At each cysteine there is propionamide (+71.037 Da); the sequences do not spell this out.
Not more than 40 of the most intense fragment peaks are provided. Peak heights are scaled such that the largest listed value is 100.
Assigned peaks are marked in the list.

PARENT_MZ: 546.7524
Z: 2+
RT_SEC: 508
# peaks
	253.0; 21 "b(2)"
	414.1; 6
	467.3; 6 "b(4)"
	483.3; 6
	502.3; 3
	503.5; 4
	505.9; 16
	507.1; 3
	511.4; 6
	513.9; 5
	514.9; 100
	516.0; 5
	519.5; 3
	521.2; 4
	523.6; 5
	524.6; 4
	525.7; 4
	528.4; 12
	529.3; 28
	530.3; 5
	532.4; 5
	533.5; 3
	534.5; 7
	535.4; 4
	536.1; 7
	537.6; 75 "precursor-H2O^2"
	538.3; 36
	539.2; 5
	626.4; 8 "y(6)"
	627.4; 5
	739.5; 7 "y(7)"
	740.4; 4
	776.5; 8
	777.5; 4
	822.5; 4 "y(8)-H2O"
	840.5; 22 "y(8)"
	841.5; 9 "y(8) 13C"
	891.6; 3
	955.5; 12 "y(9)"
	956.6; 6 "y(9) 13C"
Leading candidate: HDTLSASM[+15.9949]SK
Estimated confidence: firm, 99%
Could also be: none
Mods: oxidation on M8; Molecular formula: C43H73N13O18S; Calculated mass: 1091.4917 Da; Precursor neutral mass: 1091.490 Da

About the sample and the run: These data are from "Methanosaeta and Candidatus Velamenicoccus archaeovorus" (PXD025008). Experimental condition: run type: fraction series; organism: Methanosaeta and Candidatus Velamenicoccus archaeovorus (enrichment culture); material: cells; medium: methanogenic medium with limonene as carbon source; extract: 10 000 S pellet (10kS cells); fraction: gel slice 02. Proteins were proteolysed with trypsin. Fragmentation: CID; instrument: LTQ Orbitrap Velos. Fragment m/z values are accurate only to about 0.5.